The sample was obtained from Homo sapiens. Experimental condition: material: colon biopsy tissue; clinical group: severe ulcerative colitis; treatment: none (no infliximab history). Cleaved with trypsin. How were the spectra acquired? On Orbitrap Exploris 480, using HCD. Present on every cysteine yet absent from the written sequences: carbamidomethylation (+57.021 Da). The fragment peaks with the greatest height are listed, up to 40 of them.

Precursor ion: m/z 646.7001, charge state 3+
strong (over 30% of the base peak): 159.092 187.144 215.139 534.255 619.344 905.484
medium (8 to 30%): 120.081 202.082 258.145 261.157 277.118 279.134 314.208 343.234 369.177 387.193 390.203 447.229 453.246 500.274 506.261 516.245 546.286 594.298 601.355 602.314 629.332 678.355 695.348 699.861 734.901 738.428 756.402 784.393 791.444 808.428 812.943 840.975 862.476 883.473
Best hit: TLVLLM[Oxidation]GK[Carbamyl]EGVHGGLINK (unlikely)
Neutral mass: 1937.078 Da
Peak annotations:
187.144	a2
215.139	b2
261.157	y2
314.208	b3
699.861	y13^2
738.428	y7
756.402	y14^2
812.943	y15^2
862.476	y16^2